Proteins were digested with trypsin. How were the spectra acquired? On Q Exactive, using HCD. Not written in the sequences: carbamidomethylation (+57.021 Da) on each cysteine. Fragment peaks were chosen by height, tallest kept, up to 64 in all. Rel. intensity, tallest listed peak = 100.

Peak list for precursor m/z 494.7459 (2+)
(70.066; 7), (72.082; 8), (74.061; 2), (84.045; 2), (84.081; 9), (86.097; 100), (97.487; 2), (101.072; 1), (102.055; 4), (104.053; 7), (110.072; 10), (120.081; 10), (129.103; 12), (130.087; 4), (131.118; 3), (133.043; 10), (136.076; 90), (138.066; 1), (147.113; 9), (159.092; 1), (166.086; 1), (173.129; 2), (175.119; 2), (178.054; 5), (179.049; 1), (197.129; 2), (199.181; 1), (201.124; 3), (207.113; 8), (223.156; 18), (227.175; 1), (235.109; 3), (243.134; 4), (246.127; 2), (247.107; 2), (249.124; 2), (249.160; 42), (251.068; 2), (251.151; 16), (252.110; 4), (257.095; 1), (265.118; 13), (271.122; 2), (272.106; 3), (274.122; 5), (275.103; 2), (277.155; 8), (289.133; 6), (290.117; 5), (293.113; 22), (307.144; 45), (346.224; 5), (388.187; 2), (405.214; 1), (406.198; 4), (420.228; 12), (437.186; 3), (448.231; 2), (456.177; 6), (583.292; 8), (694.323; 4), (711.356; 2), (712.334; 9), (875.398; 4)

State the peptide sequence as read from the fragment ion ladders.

Neutral mass 987.477 Da (precursor m/z 494.7459, 2+).

The y ions, taken from the C-terminus, build up from water plus a proton (19.018):
y1 147.113: +128.095 = K
y2 307.144: +160.031 = C(+57.02)
y3 420.228: +113.084 = L/I
y4 583.292: +163.064 = Y
y5 712.334: +129.042 = E
y6 875.398: +163.064 = Y
Remaining mass between the last y ion and MH+: 113.09 = L/I

The b ions, taken from the N-terminus, build up from a proton (1.007):
b2 277.155: +276.148 = possibly L/I + Y (order not shown)
b3 406.198: +129.043 = E

The matched peptide is LYEYLCK, calculated mass 987.474 Da. Note that the steps do not separate L from I.

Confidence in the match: 0.99
Assigned peaks: 147.113 is y(1), 307.144 is y(2), 420.228 is y(3), 583.292 is y(4), 712.334 is y(5), 875.398 is y(6), 277.155 is b(2), 406.198 is b(3), 129.103 is y(1)-H2O, 130.087 is y(1)-NH3, 289.133 is y(2)-H2O, 290.117 is y(2)-NH3, 694.323 is y(5)-H2O, 388.187 is b(3)-H2O, 249.160 is a(2), 246.127 is internal-LC-CO, 265.118 is internal-YE-CO, 274.122 is internal-LC, 275.103 is internal-YE-H2O, 293.113 is internal-YE, 437.186 is internal-YLC, 456.177 is internal-YEY, 84.045 is Imm-E-H2O, 84.081 is Imm-K-NH3, 86.097 is Imm-L/I, 102.055 is Imm-E, 133.043 is Imm-C(cam), 136.076 is Imm-Y